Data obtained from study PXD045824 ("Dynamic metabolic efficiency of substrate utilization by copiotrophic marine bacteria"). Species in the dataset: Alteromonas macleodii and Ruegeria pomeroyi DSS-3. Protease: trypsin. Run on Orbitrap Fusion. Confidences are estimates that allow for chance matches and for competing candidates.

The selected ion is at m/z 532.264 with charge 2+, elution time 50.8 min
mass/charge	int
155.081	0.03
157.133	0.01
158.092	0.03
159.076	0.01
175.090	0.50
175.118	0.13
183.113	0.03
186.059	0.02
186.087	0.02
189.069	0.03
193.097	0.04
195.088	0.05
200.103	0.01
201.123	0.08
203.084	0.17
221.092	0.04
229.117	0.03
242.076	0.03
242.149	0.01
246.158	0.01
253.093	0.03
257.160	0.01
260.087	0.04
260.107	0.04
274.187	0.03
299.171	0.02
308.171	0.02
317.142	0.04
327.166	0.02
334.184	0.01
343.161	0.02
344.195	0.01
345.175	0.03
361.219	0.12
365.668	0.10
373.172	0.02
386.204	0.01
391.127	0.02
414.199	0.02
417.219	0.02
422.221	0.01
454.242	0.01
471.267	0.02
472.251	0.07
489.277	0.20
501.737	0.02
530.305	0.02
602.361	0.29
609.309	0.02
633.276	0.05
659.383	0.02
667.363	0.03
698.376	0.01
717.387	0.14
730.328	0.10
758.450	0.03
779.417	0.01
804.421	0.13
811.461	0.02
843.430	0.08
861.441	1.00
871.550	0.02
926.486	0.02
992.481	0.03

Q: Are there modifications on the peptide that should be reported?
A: None to report.

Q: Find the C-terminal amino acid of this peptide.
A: R (arginine).

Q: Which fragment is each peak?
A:
* 175.12 = y1+ +R
* 274.19 = y2+ +V
* 361.22 = y3+ +S
* 489.28 = y4+ +Q
* 602.36 = y5+ +I
* 717.39 = y6+ +D
* 804.42 = y7+ +S
* 861.44 = y8+ +G
* 992.48 = y9+ +M
* 203.08 = b2+ +AM
* 260.11 = b3+ +G
* 158.09 = y1-NH3+
* 257.16 = y2-NH3+
* 344.20 = y3-NH3+
* 471.27 = y4-H2O+
* 472.25 = y4-NH3+
* 843.43 = y8-H2O+
* 422.22 = y8-H2O++
* 175.09 = a2+
* 189.07 = int MG
* 201.12 = int DI-CO
* 229.12 = int DI
* 242.08 = int GSD-H2O
* 242.15 = int IQ
* 260.09 = int GSD
* 373.17 = int GSDI
* 391.13 = int MGSD

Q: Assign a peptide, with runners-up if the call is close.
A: AMGSDIQSVR (very high)